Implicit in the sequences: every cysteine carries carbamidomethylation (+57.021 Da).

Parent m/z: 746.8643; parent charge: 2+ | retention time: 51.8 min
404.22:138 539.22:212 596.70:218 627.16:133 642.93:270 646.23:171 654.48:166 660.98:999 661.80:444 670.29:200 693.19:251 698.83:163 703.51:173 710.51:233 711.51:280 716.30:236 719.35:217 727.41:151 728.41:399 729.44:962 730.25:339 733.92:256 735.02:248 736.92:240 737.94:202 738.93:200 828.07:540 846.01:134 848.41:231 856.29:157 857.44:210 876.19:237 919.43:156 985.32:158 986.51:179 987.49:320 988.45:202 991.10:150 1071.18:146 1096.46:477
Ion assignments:
  404.22 y4
  646.23 y6
  848.41 y8
  919.43 y9
  716.30 b7
  627.16 b6-H2O
First choice: TEITEAAMELGAEK
Confidence: good, 90%
Not ruled out: nothing close
Bond coverage: 5 of 13 | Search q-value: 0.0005

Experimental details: Protein cleavage by trypsin. The spectra were recorded with CID fragmentation. MS2 resolution: low (0.5 m/z tolerance).